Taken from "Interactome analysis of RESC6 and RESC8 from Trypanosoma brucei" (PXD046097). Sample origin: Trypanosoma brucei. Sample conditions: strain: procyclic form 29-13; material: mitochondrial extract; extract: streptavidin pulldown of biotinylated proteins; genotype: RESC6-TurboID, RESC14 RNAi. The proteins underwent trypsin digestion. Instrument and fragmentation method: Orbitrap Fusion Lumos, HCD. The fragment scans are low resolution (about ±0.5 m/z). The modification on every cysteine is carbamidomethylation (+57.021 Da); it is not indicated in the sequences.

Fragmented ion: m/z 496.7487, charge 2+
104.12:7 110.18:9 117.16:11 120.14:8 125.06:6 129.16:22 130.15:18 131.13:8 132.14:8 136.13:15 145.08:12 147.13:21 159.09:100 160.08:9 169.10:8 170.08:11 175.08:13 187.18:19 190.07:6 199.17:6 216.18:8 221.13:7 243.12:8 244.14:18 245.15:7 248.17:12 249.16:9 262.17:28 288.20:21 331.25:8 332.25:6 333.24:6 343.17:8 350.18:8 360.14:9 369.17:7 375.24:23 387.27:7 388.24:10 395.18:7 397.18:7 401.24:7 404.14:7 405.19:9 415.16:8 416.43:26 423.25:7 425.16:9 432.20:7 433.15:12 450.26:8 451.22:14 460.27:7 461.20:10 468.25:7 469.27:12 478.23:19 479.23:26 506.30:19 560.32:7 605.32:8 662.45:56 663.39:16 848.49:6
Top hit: SGWGVMIDK
P(correct): 99%
PTMs: none; Mass error: +3.2 ppm; Cleavages seen: 7 of 8; From protein: Uncharacterized protein (Tb10.70.3940, Q38BP8); Position in protein: 1303-1311; Order not fixed by the main ion series: S1-G2
Fragment matches:
y1 +K	147.13
y2 +D	262.17
y3 +I	375.24
y4 +M	506.30
y5 +V	605.32
y6 +G	662.45
y7 +W	848.49
b2 +SG	145.08
b3 +W	331.25
b4 +G	388.24
y1-H2O	129.16
y2-H2O	244.14
b5-H2O	469.27
a2	117.16
a4	360.14
immonium M	104.12
immonium W	159.09
y6 isotope	663.39